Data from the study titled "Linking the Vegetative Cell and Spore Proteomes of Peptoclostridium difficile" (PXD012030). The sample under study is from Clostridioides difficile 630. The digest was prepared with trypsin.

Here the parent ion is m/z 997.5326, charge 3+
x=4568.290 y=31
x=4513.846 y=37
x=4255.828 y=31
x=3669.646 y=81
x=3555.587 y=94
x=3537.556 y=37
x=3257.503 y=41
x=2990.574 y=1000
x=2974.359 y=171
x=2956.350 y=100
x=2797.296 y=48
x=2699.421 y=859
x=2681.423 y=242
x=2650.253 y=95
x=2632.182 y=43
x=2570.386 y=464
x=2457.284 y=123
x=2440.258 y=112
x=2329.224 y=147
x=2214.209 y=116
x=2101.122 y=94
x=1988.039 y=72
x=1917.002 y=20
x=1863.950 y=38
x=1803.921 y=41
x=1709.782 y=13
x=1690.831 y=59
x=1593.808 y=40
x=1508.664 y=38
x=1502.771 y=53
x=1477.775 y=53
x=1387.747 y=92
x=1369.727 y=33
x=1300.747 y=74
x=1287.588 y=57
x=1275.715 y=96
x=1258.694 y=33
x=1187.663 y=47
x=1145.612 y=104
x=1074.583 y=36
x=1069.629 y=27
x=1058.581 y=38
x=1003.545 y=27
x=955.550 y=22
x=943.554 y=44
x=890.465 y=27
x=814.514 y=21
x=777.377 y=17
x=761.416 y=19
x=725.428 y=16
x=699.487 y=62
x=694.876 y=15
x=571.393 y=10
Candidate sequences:
1. YKELQDIIAILGMDELSDEDKLIVAR - 99%
PTMs: none | Elemental formula: C132H220N32O44S | Calculated mass: 2989.5682 Da | Precursor mass error: +2.6 ppm | Explained intensity: 77% | Organism: Clostridioides difficile | Observed mass: 2989.576 Da | Residues whose order the peaks leave open: Y1-K2, G12-M13, L22-R26
Fragment assignments: 571.393 [y5], 699.487 [y6], 814.514 [y7], 943.554 [y8], 1058.581 [y9], 1145.612 [y10], 1258.694 [y11], 1387.747 [y12], 1502.771 [y13], 1690.831 [y15], 1803.921 [y16], 1917.002 [y17], 1988.039 [y18], 2101.122 [y19], 2214.209 [y20], 2329.224 [y21], 2457.284 [y22], 2570.386 [y23], 2699.421 [y24], 777.377 [b6], 890.465 [b7], 1003.545 [b8], 1074.583 [b9], 1187.663 [b10], 1300.747 [b11], 1369.727 [y12-H2O], 2440.258 [y22-NH3], 2681.423 [y24-H2O], 2990.574 [precursor]